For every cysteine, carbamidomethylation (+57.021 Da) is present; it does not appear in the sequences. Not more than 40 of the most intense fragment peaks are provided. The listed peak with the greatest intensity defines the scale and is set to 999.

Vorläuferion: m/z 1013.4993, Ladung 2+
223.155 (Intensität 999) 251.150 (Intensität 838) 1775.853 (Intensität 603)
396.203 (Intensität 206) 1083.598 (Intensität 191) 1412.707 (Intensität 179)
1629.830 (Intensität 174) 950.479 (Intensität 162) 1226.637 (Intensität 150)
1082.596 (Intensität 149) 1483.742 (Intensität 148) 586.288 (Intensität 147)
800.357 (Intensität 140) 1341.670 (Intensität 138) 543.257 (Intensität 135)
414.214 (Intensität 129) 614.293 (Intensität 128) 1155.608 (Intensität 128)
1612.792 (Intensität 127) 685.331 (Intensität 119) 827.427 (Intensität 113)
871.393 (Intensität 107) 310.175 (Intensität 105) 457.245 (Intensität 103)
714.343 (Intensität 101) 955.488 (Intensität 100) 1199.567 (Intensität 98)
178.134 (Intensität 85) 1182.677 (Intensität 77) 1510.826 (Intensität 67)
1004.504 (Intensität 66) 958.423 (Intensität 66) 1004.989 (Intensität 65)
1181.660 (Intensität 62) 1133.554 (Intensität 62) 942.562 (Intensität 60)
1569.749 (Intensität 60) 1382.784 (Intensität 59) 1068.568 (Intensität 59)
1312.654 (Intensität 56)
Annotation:
* 310.175 = y2
* 457.245 = y3
* 586.288 = y4
* 714.343 = y5
* 827.427 = y6
* 955.488 = y7
* 1068.568 = y8
* 1155.608 = y9
* 1226.637 = y10
* 1341.670 = y11
* 1412.707 = y12
* 1483.742 = y13
* 1612.792 = y14
* 1775.853 = y15
* 251.150 = b2
* 414.214 = b3
* 543.257 = b4
* 614.293 = b5
* 685.331 = b6
* 800.357 = b7
* 871.393 = b8
* 958.423 = b9
* 1199.567 = b11
* 1312.654 = b12
* 1569.749 = b14
* 396.203 = b3-H2O
* 223.155 = a2
* 1004.504 = precursor-H2O++
* 1004.989 = precursor-NH3++
Putative IDs:
1. HIYEAADASLQLQEFYK	99%
Formula: C93H136N22O29; Monoisotopic mass: 2024.9844 Da; Precursor error: -0.2 ppm; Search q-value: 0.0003; Measured neutral mass: 2024.984 Da; Order not fixed by the main ion series: H1-I2, Y16-K17

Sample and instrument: Organism(s): Psylliodes chrysocephalus. Experimental condition: material: whole body, adult females (pool of 4). Digestion was done with trypsin. Setup: Q Exactive, HCD.